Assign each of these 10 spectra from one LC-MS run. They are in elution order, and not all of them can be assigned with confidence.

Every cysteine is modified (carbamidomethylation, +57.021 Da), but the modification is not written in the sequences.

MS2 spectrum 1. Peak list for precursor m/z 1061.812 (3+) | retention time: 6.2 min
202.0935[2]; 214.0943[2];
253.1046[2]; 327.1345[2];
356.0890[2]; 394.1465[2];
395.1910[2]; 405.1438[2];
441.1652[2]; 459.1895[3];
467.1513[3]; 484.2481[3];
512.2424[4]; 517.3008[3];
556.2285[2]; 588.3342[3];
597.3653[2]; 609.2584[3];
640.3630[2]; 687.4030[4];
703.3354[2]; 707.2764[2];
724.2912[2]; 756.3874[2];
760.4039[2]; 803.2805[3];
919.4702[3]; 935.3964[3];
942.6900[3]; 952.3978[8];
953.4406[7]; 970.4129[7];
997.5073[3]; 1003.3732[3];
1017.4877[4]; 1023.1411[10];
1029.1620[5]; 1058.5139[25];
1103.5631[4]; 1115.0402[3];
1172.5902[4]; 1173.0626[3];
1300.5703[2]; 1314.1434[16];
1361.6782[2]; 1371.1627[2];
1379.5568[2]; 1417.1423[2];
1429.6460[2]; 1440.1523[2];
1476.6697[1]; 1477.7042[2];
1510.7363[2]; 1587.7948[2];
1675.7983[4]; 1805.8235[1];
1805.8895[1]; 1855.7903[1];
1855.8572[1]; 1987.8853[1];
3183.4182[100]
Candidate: S[Phospho]TSSNPADDIPLTEAKDEEEASEVAGLEAK
ID confidence: 45%
Competing matches: STS[Phospho]SNPADDIPLTEAKDEEEASEVAGLEAK (prob. 25%); ST[Phospho]SSNPADDIPLTEAKDEEEASEVAGLEAK (prob. 20%); STSS[Phospho]NPADDIPLTEAKDEEEASEVAGLEAK (prob. 10%)
Too few site-determining ions to place the modification firmly.
Precursor neutral mass: 3182.414 Da
Fragment assignments under the best match:
m/z 356.09: b3
m/z 459.19: b5-H3PO4
m/z 517.30: y5
m/z 556.23: b6-H3PO4
m/z 588.33: y6
m/z 640.36: int. PLTEAK
m/z 687.40: y7
m/z 953.44: y18^2+
m/z 970.41: b10-H3PO4
m/z 1029.16: precursor-H3PO4^3+
m/z 1058.51: y20^2+
m/z 1103.56: y11
m/z 1115.04: y21^2+
m/z 1172.59: y22^2+
m/z 1314.14: y25^2+
m/z 1371.16: y26^2+
m/z 1379.56: b13
m/z 1476.67: y14
m/z 1675.80: y16
m/z 3183.42: precursor

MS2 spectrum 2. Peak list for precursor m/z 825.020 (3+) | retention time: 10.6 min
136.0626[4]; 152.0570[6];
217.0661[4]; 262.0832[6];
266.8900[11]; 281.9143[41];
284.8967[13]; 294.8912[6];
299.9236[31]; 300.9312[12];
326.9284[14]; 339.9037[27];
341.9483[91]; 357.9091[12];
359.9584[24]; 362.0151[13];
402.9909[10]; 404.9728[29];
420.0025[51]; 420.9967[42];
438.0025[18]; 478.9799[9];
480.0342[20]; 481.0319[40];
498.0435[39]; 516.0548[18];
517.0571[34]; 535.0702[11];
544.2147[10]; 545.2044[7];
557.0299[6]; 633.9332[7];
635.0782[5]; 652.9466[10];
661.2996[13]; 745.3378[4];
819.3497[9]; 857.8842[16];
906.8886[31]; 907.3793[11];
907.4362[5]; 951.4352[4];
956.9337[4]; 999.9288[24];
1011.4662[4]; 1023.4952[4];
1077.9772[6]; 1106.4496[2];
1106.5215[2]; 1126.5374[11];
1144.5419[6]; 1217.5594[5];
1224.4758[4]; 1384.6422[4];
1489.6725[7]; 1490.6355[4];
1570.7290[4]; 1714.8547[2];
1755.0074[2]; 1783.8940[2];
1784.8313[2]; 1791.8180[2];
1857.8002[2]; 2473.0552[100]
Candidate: M[Oxidation]NGGVSVPQPEHPETDQRS[Phospho]PQS
ID confidence: 80%
Competing matches: M[Oxidation]NGGVSVPQPEHPET[Phospho]DQRSPQS (prob. 5%)
Too few site-determining ions to place the modification firmly.
Precursor neutral mass: 2472.038 Da
Fragment assignments under the best match:
m/z 262.08: b2
m/z 544.21: b6-H2O
m/z 545.20: b6-NH3
m/z 661.30: b7
m/z 745.34: y13-H3PO4^2+
m/z 819.35: precursor-NH3^3+
m/z 857.88: y15-H3PO4^2+
m/z 906.89: y15^2+
m/z 907.44: y16-H3PO4^2+
m/z 999.93: y17^2+
m/z 1077.98: y19^2+
m/z 1224.48: y10
m/z 1489.67: y13-H3PO4
m/z 2473.06: precursor

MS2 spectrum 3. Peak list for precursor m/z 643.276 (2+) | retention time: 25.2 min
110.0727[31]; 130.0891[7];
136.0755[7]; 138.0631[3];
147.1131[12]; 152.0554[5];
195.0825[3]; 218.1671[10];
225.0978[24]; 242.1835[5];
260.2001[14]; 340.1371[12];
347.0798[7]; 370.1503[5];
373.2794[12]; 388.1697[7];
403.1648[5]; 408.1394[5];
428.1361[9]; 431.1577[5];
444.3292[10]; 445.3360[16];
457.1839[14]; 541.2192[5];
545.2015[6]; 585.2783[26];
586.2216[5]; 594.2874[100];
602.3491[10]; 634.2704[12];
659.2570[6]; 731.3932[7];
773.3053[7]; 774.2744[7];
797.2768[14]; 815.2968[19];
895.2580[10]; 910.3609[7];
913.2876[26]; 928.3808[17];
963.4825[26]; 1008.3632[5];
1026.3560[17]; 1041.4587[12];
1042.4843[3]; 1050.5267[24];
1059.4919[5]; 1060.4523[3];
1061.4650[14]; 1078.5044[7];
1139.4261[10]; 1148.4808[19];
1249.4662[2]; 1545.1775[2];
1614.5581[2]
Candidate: HSYS[Phospho]ENDLLK
ID confidence: 99%
Modified residues: phosphorylation on S4
Calculated monoisotopic mass: 1284.5387 Da
Explained intensity: 68%
Precursor neutral mass: 1284.537 Da
Fragment assignments:
m/z 110.07: immonium H
m/z 136.08: immonium Y
m/z 147.11: y1
m/z 225.10: b2
m/z 260.20: y2
m/z 370.15: b3-H2O
m/z 373.28: y3
m/z 457.18: b4-H3PO4
m/z 586.22: b5-H3PO4
m/z 594.29: precursor-H3PO4^2+
m/z 602.35: y5
m/z 634.27: precursor-H2O^2+
m/z 731.39: y6
m/z 815.30: b7-H3PO4
m/z 895.26: b7-H2O
m/z 913.29: b7
m/z 928.38: b8-H3PO4
m/z 963.48: y8-H3PO4
m/z 1008.36: b8-H2O
m/z 1026.36: b8
m/z 1041.46: b9-H3PO4
m/z 1050.53: y9-H3PO4
m/z 1061.47: y8
m/z 1139.43: b9
m/z 1148.48: y9

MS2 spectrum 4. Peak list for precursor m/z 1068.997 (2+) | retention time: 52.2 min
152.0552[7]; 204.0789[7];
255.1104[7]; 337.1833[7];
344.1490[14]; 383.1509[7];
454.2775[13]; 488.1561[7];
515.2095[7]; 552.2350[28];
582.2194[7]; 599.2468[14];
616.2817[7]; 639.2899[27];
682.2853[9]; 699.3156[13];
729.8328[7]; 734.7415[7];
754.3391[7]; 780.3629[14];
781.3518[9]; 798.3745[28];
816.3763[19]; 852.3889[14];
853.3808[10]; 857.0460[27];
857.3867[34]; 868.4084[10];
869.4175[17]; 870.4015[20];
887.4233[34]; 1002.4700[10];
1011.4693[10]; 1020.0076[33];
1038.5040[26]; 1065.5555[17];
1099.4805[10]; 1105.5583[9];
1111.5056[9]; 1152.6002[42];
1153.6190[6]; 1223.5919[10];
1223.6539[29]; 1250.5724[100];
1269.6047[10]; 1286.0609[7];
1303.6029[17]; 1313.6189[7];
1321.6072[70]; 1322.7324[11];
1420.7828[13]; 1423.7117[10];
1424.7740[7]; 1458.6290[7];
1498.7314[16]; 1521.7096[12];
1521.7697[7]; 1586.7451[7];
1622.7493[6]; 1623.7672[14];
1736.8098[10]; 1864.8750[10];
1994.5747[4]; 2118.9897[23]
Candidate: NGTQNTTVAPDGLTQSPS[Phospho]LR
ID confidence: 80%
Competing matches: NGTQNTTVAPDGLTQS[Phospho]PSLR (prob. 15%)
Too few site-determining ions to place the modification firmly.
Precursor neutral mass: 2135.979 Da
Fragment assignments under the best match:
m/z 255.11: b3-H2O
m/z 454.28: y4-H3PO4
m/z 599.25: b6-NH3
m/z 639.29: y5
m/z 699.32: b7-H2O
m/z 798.37: b8-H2O
m/z 816.38: b8
m/z 868.41: y7
m/z 869.42: b9-H2O
m/z 870.40: b9-NH3
m/z 887.42: b9
m/z 1020.01: precursor-H3PO4^2+
m/z 1038.50: y9
m/z 1099.48: b11
m/z 1152.60: y11-H3PO4
m/z 1223.65: y12-H3PO4
m/z 1250.57: y11
m/z 1269.60: b13
m/z 1303.60: y12-H2O
m/z 1321.61: y12
m/z 1322.73: y13-H3PO4
m/z 1498.73: b15
m/z 1521.71: y14
m/z 1622.75: y15
m/z 1736.81: y16
m/z 1864.88: y17

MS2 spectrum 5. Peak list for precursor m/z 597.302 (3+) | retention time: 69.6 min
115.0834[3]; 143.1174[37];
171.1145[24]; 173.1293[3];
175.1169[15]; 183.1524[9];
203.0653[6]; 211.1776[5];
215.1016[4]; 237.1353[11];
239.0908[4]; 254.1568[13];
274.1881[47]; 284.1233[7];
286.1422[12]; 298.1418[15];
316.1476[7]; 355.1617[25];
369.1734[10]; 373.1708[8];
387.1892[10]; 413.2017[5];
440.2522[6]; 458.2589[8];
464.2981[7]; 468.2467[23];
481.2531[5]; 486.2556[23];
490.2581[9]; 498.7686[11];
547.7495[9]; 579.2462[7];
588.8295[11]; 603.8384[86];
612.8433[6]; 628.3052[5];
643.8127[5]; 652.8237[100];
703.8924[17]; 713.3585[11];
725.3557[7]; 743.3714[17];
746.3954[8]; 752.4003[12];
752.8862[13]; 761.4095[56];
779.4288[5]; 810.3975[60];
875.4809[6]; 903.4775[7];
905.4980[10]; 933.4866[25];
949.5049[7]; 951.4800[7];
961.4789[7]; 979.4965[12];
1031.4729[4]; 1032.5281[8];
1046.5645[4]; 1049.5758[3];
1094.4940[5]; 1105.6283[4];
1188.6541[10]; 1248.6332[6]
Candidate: AVDSLPLPRPSS[Phospho]SEVR
ID confidence: 50%
Competing matches: AVDSLPLPRPS[Phospho]SSEVR (prob. 40%)
Too few site-determining ions to place the modification firmly.
Precursor neutral mass: 1788.884 Da
Fragment assignments under the best match:
m/z 143.12: a2
m/z 171.11: b2
m/z 175.12: y1
m/z 203.07: int. DS
m/z 215.10: int. VD
m/z 274.19: y2
m/z 286.14: b3
m/z 355.16: b4-H2O
m/z 373.17: b4
m/z 413.20: int. DSLP
m/z 458.26: a5
m/z 464.30: int. PLPR
m/z 468.25: b5-H2O
m/z 486.26: b5
m/z 490.26: y4
m/z 498.77: y9-H3PO4^2+
m/z 547.75: y9^2+
m/z 603.84: y11-H3PO4^2+
m/z 643.81: y11-H2O^2+
m/z 652.82: y11^2+
m/z 703.89: y13-H3PO4^2+
m/z 743.37: y7-H3PO4
m/z 752.89: y13^2+
m/z 761.41: y14-H3PO4^2+
m/z 810.40: y14^2+
m/z 1094.49: y9

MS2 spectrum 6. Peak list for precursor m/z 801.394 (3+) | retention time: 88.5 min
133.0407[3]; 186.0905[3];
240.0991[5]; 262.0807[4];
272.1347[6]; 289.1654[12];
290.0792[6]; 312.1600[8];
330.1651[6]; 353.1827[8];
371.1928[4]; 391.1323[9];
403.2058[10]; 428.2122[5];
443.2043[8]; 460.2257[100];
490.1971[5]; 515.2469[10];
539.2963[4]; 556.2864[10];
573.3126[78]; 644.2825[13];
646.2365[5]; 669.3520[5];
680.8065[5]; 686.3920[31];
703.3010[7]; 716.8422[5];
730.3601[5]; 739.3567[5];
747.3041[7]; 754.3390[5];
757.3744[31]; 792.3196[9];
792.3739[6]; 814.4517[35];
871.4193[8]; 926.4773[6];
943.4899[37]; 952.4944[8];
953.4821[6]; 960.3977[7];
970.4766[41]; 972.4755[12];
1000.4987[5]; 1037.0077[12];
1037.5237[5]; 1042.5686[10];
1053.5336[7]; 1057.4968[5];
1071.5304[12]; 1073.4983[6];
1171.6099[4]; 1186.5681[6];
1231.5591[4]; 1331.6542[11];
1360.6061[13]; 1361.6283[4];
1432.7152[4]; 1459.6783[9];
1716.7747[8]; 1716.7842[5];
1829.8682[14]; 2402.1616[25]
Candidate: DTLGQEINVTCEVQQLLGNNR via the M+1 peak
ID confidence: 90%
Modified residues: only the fixed ones
Calculated monoisotopic mass: 2400.1703 Da
Explained intensity: 63%
Precursor neutral mass: 2401.160 Da (M+1 peak)
Fragment assignments:
m/z 272.13: y2-NH3
m/z 289.17: y2
m/z 290.08: int. CE
m/z 312.16: b3-H2O
m/z 330.17: b3
m/z 353.18: int. QEI-H2O
m/z 371.19: int. QEI
m/z 403.21: y3
m/z 428.21: int. LGQE
m/z 443.20: y4-NH3
m/z 460.23: y4
m/z 490.20: int. VTCE
m/z 515.25: b5
m/z 556.29: y5-NH3
m/z 573.31: y5
m/z 644.28: b6
m/z 686.39: y6
m/z 739.36: b7-H2O
m/z 757.37: b7
m/z 814.45: y7
m/z 871.42: b8
m/z 970.48: b9
m/z 1053.53: b10-H2O
m/z 1071.53: b10
m/z 1231.56: b11
m/z 1360.61: b12
m/z 1459.68: b13

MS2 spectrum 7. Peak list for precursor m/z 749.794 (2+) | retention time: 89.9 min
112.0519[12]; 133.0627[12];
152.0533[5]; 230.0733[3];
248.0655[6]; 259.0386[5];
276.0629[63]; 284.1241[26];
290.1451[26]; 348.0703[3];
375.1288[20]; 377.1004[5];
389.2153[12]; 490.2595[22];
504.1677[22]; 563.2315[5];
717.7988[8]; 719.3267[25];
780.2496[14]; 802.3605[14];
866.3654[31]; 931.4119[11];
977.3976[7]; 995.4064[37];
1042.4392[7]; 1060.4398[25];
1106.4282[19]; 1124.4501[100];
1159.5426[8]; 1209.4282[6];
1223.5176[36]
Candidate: DCVEEM[Oxidation]NDTVDR
ID confidence: 99%
Modified residues: oxidation on M6
Calculated monoisotopic mass: 1497.5712 Da
Explained intensity: 79%
Precursor neutral mass: 1497.573 Da
Fragment assignments:
m/z 248.07: a2
m/z 276.06: b2
m/z 290.15: y2
m/z 375.13: b3
m/z 389.22: y3
m/z 490.26: y4
m/z 504.17: b4
m/z 719.33: y6
m/z 780.25: b6
m/z 802.36: y7-CH4SO
m/z 866.37: y7
m/z 931.41: y8-CH4SO
m/z 977.40: y8-H2O
m/z 995.41: y8
m/z 1106.43: y9-H2O
m/z 1124.45: y9
m/z 1209.43: b10
m/z 1223.52: y10

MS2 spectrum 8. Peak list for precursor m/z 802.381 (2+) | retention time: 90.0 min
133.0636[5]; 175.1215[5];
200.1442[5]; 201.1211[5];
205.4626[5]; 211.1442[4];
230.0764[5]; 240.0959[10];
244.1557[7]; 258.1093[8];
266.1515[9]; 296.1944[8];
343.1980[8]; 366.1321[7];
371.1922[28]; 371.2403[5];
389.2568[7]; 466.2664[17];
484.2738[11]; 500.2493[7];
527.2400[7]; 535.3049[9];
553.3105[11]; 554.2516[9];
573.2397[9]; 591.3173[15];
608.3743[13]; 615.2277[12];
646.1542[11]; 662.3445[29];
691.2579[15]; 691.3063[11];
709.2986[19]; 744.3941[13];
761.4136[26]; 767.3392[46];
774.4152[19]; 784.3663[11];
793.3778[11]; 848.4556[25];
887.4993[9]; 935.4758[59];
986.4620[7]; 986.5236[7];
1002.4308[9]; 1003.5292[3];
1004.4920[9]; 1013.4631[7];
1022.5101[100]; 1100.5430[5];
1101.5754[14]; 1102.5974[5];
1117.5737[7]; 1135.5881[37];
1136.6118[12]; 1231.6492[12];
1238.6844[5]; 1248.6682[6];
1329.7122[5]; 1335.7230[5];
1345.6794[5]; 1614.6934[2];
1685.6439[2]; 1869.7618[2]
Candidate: TS[Phospho]SLLSSSVASDTLR
ID confidence: 50%
Competing matches: T[Phospho]SSLLSSSVASDTLR (prob. 45%)
Too few site-determining ions to place the modification firmly.
Precursor neutral mass: 1602.747 Da
Fragment assignments under the best match:
m/z 175.12: y1
m/z 258.11: b3-H3PO4
m/z 371.19: b4-H3PO4
m/z 371.24: y3-H2O
m/z 389.26: y3
m/z 484.27: b5-H3PO4
m/z 591.32: y5
m/z 662.34: y6
m/z 744.39: y7-NH3
m/z 761.41: y7
m/z 793.38: precursor-H2O^2+
m/z 848.46: y8
m/z 935.48: y9
m/z 1004.49: y10-H2O
m/z 1013.46: b10
m/z 1022.51: y10
m/z 1117.57: y11-H2O
m/z 1135.59: y11
m/z 1231.65: y12-NH3
m/z 1248.67: y12
m/z 1335.72: y13

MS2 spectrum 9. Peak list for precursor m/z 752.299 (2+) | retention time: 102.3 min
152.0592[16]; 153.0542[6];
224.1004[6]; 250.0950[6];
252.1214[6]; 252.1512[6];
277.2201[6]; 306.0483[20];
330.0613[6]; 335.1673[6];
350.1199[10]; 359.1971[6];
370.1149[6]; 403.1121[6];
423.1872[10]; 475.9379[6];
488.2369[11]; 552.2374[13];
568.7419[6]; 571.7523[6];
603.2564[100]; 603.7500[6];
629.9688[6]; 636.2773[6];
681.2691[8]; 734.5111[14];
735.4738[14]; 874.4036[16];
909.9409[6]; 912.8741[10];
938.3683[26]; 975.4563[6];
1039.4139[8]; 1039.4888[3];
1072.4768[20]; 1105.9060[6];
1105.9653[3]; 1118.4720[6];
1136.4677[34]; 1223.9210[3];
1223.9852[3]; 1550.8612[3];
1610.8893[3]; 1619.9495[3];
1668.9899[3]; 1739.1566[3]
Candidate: LSS[Phospho]PTGEAEEM[Oxidation]EK
ID confidence: 85%
Competing matches: LS[Phospho]SPTGEAEEM[Oxidation]EK (prob. 10%)
Too few site-determining ions to place the modification firmly.
Modified residues: phosphorylation on S3 and oxidation on M11
Calculated monoisotopic mass: 1502.5848 Da
Explained intensity: 23%
Precursor neutral mass: 1502.583 Da
Fragment assignments under the best match:
m/z 423.19: y3
m/z 568.74: y10^2+
m/z 681.27: y5
m/z 938.37: y8
m/z 1039.41: y9
m/z 1072.48: y10-CH4SO
m/z 1136.47: y10

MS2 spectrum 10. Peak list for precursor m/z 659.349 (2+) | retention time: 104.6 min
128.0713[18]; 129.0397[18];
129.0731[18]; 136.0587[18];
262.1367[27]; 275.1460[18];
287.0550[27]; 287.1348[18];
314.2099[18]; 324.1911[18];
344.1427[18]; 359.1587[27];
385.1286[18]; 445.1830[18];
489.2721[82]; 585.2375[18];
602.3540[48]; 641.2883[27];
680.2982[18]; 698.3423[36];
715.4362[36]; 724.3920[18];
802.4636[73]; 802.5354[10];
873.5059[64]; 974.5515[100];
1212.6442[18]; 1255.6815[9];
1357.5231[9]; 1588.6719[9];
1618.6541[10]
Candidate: DDLTASLILNDK
ID confidence: 99%
Modified residues: none
Calculated monoisotopic mass: 1316.6824 Da
Explained intensity: 61%
Precursor neutral mass: 1316.683 Da
Fragment assignments:
m/z 262.14: y2
m/z 314.21: int. SLI
m/z 344.14: b3
m/z 359.16: y3-NH3
m/z 489.27: y4
m/z 602.35: y5
m/z 698.34: b7-H2O
m/z 715.44: y6
m/z 802.46: y7
m/z 873.51: y8
m/z 974.55: y9

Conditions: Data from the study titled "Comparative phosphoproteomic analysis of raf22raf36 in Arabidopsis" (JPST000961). The sample comes from Arabidopsis thaliana. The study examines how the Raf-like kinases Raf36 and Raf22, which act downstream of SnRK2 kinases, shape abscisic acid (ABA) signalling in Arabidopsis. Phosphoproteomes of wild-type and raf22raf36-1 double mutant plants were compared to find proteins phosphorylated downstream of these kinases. Digestion protease: trypsin. MS used: TripleTOF 5600.